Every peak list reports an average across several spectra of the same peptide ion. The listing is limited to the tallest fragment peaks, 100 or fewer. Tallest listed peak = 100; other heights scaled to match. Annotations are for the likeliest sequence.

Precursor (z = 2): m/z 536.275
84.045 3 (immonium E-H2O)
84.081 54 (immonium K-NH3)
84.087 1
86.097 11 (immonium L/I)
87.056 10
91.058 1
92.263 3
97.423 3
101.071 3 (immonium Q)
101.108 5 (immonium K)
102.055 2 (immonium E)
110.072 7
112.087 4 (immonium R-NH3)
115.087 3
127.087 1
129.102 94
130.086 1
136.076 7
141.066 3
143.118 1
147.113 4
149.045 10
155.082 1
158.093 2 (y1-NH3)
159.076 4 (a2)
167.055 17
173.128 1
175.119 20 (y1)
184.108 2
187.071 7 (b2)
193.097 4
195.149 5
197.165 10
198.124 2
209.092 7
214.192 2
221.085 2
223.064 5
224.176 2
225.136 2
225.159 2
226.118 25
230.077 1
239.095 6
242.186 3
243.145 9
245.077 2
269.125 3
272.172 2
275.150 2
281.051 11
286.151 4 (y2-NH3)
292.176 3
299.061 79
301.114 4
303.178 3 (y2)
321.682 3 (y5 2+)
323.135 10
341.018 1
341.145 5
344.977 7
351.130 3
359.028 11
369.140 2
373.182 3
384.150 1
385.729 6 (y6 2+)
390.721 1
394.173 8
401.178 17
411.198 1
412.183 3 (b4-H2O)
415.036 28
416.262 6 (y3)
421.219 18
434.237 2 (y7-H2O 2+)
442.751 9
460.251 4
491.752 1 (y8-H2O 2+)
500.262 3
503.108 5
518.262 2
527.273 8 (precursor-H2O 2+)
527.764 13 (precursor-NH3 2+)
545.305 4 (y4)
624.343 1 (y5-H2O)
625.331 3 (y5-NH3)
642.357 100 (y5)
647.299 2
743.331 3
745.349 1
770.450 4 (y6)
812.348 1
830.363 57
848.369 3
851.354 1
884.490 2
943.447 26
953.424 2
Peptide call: ADN[Deamidated]KPELQR (0.99)
Modified residues: deamidation on N3
Monoisotopic mass: 1070.5356 Da
Intensity explained: 31%
Cleavages seen: 7 of 8
Source protein: Threonine/serine transporter ThrP (thrP, P27837)

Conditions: Sample: Escherichia coli. Peptide fragmentation: HCD.